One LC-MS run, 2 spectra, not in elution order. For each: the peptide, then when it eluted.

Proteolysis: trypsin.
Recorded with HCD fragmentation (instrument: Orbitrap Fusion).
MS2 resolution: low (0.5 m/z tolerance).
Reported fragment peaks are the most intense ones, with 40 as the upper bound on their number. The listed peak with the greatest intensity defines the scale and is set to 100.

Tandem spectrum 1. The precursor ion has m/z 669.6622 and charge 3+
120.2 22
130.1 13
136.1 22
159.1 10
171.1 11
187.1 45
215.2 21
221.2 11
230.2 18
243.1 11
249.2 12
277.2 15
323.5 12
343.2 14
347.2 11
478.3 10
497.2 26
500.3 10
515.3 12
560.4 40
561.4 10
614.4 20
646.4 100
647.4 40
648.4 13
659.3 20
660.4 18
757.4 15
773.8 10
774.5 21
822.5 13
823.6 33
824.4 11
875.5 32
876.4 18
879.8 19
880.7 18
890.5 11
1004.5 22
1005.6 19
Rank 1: DVQTAVFEIETQPAMAEK (prob. 99%)
Fragment matches: 120.2 [F immonium] | 130.1 [y1-NH3] | 187.1 [a2] | 215.2 [b2] | 343.2 [b3] | 347.2 [y3] | 478.3 [y4] | 497.2 [b5-H2O] | 515.3 [b5] | 614.4 [b6] | 646.4 [y6] | 647.4 [y6 isotope] | 757.4 [y7-NH3] | 774.5 [y7] | 875.5 [y8] | 876.4 [y8 isotope] | 890.5 [b8] | 1004.5 [y9]
RT (min): 96.3

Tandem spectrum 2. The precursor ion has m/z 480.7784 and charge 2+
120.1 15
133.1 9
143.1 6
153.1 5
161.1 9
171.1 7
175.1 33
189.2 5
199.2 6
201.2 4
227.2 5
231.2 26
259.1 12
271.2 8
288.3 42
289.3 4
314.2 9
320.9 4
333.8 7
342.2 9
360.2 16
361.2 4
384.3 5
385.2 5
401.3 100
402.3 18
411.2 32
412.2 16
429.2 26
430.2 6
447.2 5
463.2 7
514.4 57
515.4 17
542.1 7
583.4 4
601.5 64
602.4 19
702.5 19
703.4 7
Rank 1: (pyro)-QFTSLLLR (prob. 99%)
Fragment matches: 120.1 [F immonium] | 175.1 [y1] | 231.2 [a2] | 259.1 [b2] | 271.2 [y2-NH3] | 288.3 [y2] | 342.2 [b3-H2O] | 360.2 [b3] | 361.2 [b3 isotope] | 384.3 [y3-NH3] | 401.3 [y3] | 402.3 [y3 isotope] | 429.2 [b4-H2O] | 447.2 [b4] | 514.4 [y4] | 515.4 [y4 isotope] | 583.4 [y5-H2O] | 601.5 [y5] | 602.4 [y5 isotope] | 702.5 [y6] | 703.4 [y6 isotope]
RT (min): 117.0